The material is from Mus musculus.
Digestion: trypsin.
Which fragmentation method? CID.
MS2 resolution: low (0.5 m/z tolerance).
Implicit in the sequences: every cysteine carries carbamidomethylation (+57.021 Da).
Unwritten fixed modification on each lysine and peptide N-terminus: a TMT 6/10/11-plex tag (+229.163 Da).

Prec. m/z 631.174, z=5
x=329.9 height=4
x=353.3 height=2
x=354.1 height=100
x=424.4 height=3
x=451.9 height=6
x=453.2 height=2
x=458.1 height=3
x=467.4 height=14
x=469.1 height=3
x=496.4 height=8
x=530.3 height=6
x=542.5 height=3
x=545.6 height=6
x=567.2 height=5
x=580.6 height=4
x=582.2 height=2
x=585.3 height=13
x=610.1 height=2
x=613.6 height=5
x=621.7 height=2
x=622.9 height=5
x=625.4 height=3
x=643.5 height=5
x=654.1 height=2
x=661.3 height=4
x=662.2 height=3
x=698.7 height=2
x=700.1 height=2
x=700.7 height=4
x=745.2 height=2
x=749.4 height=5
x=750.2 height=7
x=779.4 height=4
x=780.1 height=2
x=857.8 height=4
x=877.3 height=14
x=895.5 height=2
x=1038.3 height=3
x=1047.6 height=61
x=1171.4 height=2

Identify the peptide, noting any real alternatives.
KKDPNEPQKPVSAYALFFR, strong

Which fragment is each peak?
877.3 [y13++]; 585.3 [y13+++]; 1047.6 [y16++]; 354.1 [b3+++]; 467.4 [b6+++]

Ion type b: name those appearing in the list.
b3 and b6.

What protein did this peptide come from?
Thymocyte selection-associated high mobility group box protein TOX (Tox, Q66JW3), residues 255 to 273 (other genes whose proteins hold it: 3).

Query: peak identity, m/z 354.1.
The ion b3+++ accounts for m/z 354.1: the first 3 residues (KKD), charge 3+.

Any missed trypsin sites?
The chain stayed uncut after K1 and K2, which makes 2.